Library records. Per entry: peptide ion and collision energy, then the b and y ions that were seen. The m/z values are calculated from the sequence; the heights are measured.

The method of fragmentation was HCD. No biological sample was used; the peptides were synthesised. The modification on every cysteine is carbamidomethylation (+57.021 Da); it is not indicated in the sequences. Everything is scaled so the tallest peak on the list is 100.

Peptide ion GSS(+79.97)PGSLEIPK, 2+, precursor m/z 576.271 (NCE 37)
147.113|14 y1
244.166|100 y2
357.250|11 y3
420.745|51 y8(2+)
486.292|5 y4
599.376|6 y5
686.408|11 y6
743.430|34 y7
840.483|40 y8

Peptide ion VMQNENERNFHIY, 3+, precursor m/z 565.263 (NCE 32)
182.081|100 y1
231.116|41 b2
295.165|45 y2
359.175|5 b3
432.224|26 y3
546.765|11 y8(2+)
579.293|5 y4
611.286|9 y9(2+)
668.307|49 y10(2+)
693.336|16 y5
700.312|7 b11(2+)
732.337|84 y11(2+)
797.857|52 y12(2+)
849.437|9 y6
978.479|3 y7
1092.522|8 y8
1221.565|5 y9
1262.558|3 b10
1335.608|7 y10

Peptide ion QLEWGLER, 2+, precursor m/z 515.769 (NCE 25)
175.119|9 y1
242.150|17 b2
304.162|22 y2
330.677|14 y5(2+)
371.193|11 b3
395.198|5 y6(2+)
417.246|12 y3
474.267|100 y4
557.272|2 b4
660.346|68 y5
789.389|65 y6
902.473|8 y7

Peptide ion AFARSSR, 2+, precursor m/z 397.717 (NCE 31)
175.119|100 y1
219.113|77 b2
262.151|20 y2
288.664|34 y5(2+)
290.150|6 b3
349.183|51 y3
362.198|26 y6(2+)
446.251|17 b4
505.284|11 y4
576.321|11 y5
620.315|26 b6

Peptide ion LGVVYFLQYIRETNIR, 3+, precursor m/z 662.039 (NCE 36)
171.113|10 b2
175.119|14 y1
270.181|19 b3
503.294|5 y4
532.796|3 y8(2+)
596.825|7 y9(2+)
632.336|3 y5
653.367|15 y10(2+)
726.902|37 y11(2+)
808.433|100 y12(2+)
857.967|58 y13(2+)
907.502|9 y14(2+)
936.012|30 y15(2+)

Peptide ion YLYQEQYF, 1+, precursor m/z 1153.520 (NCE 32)
166.086|20 y1
277.155|100 b2
329.150|22 y2
440.218|30 b3
568.277|20 b4
697.319|30 b5
825.378|13 b6
988.441|3 b7

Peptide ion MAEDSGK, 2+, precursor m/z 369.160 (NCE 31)
147.113|24 y1
203.085|12 b2
204.134|21 y2
291.166|45 y3
406.193|27 y4
535.236|35 y5
606.273|100 y6

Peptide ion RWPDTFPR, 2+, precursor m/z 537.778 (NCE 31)
175.119|10 y1
272.172|9 y2
343.188|7 b2
366.687|2 y6(2+)
419.240|3 y3
520.288|100 y4
555.267|78 b4
635.315|3 y5
656.315|10 b5
732.367|30 y6
803.383|23 b6
900.436|4 b7
918.447|30 y7

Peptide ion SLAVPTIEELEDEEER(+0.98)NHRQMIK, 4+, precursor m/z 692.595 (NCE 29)
147.113|3 y1
201.123|34 b2
272.160|42 b3
371.229|7 b4
519.296|5 y4
733.683|2 y17(3+)
735.860|4 y11(2+)
793.373|5 y12(2+)
799.717|100 y19(3+)
832.739|5 y20(3+)
857.894|9 y13(2+)
914.436|8 y14(2+)
978.958|9 y15(2+)
1043.479|17 y16(2+)
1100.021|14 y17(2+)
1150.545|8 y18(2+)
1199.071|12 y19(2+)

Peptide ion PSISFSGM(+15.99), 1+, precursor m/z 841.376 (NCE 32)
166.053|55 y1
185.092|78 b2
223.075|71 y2
298.176|48 b3
310.107|100 y3
385.208|80 b4
457.175|51 y4
532.277|25 b5
544.207|42 y5
619.309|25 b6
657.291|14 y6
676.330|9 b7
744.323|6 y7

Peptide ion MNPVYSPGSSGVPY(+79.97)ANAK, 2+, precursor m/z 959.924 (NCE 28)
246.091|28 b2
332.193|6 y3
343.143|15 b3
442.212|30 b4
605.275|16 b5
614.274|7 y12(2+)
692.307|17 b6
743.312|100 y6
837.382|31 y16(2+)
899.402|5 y8
986.434|7 y9
1130.488|29 y11
1176.535|6 b12
1227.541|91 y12
1314.573|42 y13
1477.636|30 y14

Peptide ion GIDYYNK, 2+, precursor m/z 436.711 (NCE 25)
147.113|3 y1
171.113|19 b2
261.156|13 y2
286.140|6 b3
408.200|2 y6(2+)
424.219|12 y3
587.282|18 y4
702.309|100 y5

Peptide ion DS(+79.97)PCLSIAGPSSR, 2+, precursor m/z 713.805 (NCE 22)
175.119|7 y1
349.183|5 y3
446.236|26 y4
503.257|81 y5
540.116|17 b4
572.793|100 y11(2+)
574.294|85 y6
653.200|18 b5
687.378|34 y7
740.232|9 b6
774.410|99 y8
853.316|6 b7
887.495|22 y9
924.353|7 b8
981.375|6 b9
1047.525|10 y10

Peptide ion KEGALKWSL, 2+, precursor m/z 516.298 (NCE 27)
132.102|12 y1
219.134|60 y2
258.145|16 b2
315.166|3 b3
386.203|8 b4
405.213|26 y3
407.235|35 b7(2+)
450.751|70 b8(2+)
499.287|48 b5
533.308|27 y4
627.382|62 b6
646.392|18 y5
717.429|6 y6
774.451|92 y7
813.462|44 b7
900.494|8 b8
903.493|100 y8